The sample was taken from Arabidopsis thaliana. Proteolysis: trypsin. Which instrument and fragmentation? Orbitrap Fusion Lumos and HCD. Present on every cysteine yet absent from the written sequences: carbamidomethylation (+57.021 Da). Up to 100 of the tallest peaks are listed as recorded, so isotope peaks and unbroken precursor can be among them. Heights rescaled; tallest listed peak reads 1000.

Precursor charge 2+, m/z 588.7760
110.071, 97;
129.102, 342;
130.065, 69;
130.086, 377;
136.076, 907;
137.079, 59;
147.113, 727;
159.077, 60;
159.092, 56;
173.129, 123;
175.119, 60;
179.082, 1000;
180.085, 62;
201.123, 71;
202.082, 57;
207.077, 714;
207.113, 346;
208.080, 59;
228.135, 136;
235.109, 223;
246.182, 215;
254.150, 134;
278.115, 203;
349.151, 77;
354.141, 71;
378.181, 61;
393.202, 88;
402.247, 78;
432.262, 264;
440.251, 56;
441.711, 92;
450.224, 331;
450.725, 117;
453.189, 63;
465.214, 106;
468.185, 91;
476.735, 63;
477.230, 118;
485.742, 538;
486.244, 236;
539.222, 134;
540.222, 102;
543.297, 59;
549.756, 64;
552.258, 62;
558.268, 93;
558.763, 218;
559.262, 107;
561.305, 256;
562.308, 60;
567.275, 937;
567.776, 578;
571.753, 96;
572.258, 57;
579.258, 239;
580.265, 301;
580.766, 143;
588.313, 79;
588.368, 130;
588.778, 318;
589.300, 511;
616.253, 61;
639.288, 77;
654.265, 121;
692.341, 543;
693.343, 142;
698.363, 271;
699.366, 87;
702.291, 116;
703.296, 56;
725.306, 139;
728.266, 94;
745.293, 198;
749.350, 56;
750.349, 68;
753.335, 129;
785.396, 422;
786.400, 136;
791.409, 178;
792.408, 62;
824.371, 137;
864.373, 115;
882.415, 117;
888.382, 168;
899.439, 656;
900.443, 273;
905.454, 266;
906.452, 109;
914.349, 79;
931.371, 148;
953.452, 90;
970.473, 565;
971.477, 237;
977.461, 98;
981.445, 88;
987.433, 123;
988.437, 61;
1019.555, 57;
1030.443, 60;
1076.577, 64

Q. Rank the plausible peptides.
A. [Carbamyl]-YANSHEWVK
Probability correct: 85%
Runners-up: anything else (prob. 15%)

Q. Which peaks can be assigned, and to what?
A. 147.113 [y1] | 246.182 [y2] | 432.262 [y3] | 561.305 [y4] | 698.363 [y5] | 785.396 [y6] | 393.202 [y6^2+] | 899.439 [y7] | 450.224 [y7^2+] | 970.473 [y8] | 485.742 [y8^2+] | 207.077 [b1] | 278.115 [b2] | 616.253 [b5] | 745.293 [b6] | 931.371 [b7] | 1030.443 [b8] | 129.102 [y1-18] | 130.086 [y1-17] | 543.297 [y4-18] | 882.415 [y7-17] | 441.711 [y7-17^2+] | 953.452 [y8-17] | 476.735 [y8-18^2+] | 477.230 [y8-17^2+] | 728.266 [b6-17] | 914.349 [b7-17] | 179.082 [a1] | 580.265 [prec-17^2+] | 588.778 [prec^2+] | 202.082 [internal NS] | 354.141 [internal SHE] | 453.189 [internal HEW] | 468.185 [internal NSHE] | 540.222 [internal SHEW] | 552.258 [internal HEWV] | 110.071 [H immonium] | 136.076 [Y immonium] | 159.092 [W immonium] | 137.079 [Y immonium isotope] | 180.085 [a1 isotope] | 208.080 [b1 isotope] | 450.725 [y7^2+ isotope] | 486.244 [y8^2+ isotope] | 562.308 [y4 isotope] | 580.766 [prec-17^2+ isotope] | 699.366 [y5 isotope] | 786.400 [y6 isotope] | 900.443 [y7 isotope] | 971.477 [y8 isotope]

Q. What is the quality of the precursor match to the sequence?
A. The m/z calculates to 588.7753, so the error is +1.3 ppm.

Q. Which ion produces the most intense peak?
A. Peak at m/z 179.082, assigned a1: the first residue (Y), charge 1+, minus CO.